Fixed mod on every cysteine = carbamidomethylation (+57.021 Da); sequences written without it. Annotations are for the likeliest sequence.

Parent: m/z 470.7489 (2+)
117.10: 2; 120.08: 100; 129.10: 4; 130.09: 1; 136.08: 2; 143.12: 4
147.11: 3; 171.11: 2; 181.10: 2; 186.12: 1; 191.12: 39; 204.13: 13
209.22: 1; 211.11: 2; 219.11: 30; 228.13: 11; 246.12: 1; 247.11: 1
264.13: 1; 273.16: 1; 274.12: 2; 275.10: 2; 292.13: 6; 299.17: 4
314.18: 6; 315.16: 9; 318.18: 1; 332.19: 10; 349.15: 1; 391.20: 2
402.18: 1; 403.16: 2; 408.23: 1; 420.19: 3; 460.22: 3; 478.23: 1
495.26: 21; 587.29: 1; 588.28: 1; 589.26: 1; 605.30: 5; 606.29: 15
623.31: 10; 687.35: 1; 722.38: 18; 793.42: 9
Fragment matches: 120.08 Imm-F, 191.12 a2, 219.11 b2, 495.26 y4, 722.38 y6, 606.29 y5-NH3, 204.13 y2, 228.13 VQ internal, 623.31 y5, 332.19 y3, 793.42 y7, 315.16 y3-NH3, 292.13 QY internal, 314.18 y3-H2O, 143.12 AV-CO internal, 129.10 y1-H2O, 299.17 AVQ internal, 147.11 y1, 420.19 QYQ internal, 171.11 AV internal, 391.20 VQY internal, 136.08 Imm-Y, 478.23 y4-NH3, 349.15 YQG internal, 130.09 y1-NH3, 186.12 y2-H2O, 264.13 QY-CO internal, 318.18 b3
First choice: FAVQYQGK (firm, 99%)
Mods: none; Theoretical neutral mass: 939.4814 Da; Precursor error: +1.9 ppm; Share of listed intensity explained: 91%; Cleavages seen: 7 of 7; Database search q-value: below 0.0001; Measured neutral mass: 939.483 Da; Order taken from the database: none

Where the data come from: The proteins had been digested by trypsin. Tandem mass spectra were obtained on Q Exactive by means of HCD fragmentation.